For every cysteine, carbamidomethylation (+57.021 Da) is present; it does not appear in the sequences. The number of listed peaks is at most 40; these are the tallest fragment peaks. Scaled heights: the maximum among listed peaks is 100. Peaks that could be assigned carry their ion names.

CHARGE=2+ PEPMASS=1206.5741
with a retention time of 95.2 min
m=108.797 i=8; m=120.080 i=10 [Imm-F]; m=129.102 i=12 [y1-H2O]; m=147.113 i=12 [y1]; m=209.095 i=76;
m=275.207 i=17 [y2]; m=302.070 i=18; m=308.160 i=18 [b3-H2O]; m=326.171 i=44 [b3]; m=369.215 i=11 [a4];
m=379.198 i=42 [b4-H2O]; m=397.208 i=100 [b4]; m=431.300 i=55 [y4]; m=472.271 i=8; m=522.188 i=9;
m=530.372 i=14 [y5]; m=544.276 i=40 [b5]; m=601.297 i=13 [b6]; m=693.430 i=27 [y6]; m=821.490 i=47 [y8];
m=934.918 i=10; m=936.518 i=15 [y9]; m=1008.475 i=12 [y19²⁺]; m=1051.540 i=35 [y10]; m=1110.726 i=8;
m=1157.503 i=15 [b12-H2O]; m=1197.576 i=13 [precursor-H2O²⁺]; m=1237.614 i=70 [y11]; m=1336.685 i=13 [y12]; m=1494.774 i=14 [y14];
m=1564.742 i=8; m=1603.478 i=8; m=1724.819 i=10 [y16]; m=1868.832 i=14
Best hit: (-17.03)-QLTAFGSDDGTVWDDGAYVGVKK
Confidence: secure, 99%
Modifications: cyclisation to pyroglutamate on the N-terminus
Elemental formula: C108H158N26O37
Mass error: +2.3 ppm
Protein's organism: Arabidopsis thaliana
Observed mass: 2411.134 Da

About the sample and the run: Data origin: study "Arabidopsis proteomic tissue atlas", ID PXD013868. Taxon: Arabidopsis thaliana. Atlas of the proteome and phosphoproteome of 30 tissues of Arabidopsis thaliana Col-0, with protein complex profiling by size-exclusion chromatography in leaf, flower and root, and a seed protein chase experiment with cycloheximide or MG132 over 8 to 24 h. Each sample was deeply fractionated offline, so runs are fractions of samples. Sample details: strain: Columbia-0; genotype: wild type. Cleaved with trypsin. Setup: Q Exactive HF, HCD.